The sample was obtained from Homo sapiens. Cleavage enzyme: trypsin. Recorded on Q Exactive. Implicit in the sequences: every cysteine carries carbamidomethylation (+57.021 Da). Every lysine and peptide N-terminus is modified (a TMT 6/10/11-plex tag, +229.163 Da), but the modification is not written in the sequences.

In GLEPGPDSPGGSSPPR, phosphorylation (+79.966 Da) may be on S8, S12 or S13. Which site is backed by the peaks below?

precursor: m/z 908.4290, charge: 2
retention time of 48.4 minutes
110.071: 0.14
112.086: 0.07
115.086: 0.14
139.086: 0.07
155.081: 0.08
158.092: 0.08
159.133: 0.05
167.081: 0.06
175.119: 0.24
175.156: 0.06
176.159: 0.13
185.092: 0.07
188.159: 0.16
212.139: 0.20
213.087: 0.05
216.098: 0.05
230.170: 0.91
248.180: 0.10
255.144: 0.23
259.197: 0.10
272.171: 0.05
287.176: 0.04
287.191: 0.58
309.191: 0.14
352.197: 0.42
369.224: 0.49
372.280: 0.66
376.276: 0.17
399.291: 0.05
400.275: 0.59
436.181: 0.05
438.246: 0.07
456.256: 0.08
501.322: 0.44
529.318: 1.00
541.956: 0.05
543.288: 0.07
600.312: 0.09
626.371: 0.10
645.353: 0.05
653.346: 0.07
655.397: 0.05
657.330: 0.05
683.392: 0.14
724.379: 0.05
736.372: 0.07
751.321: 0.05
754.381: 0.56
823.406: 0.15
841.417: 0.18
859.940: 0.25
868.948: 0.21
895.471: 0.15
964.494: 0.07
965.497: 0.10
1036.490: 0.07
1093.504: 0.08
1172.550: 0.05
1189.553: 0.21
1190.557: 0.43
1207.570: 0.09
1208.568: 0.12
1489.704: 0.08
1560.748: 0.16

S8 fits y5 at 543.288, y6 at 600.312 and y8 at 754.381; the alternative, S12, fails to. Putting the modification on S8 matches y4 at 456.256, y6 at 600.312 and y8 at 754.381; putting it on S13 does not. Assigned site S8: GLEPGPDS[+79.9663]PGGSSPPR.

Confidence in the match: 99%
Matched peaks:
  529.318 b3
  230.170 whole tag
  372.280 a2
  400.275 b2
  287.191 b1
  754.381 y8
  369.224 y3
  501.322 a3
  352.197 y3-17
  175.119 y1
  255.144 y2-17
  1189.553 y13-98
  895.471 b7
  823.406 y9-98
  683.392 b5
  626.371 b4
  259.197 a1
  600.312 y6
  456.256 y4
  158.092 y1-17
  155.081 internal PG
  185.092 internal SP
  438.246 y4-18
  543.288 y5
  964.494 b8-98
  112.086 immonium R-17
  736.372 y8-18
  167.081 internal SP-18
  657.330 y7
  272.171 y2
  655.397 a5
  213.087 internal PD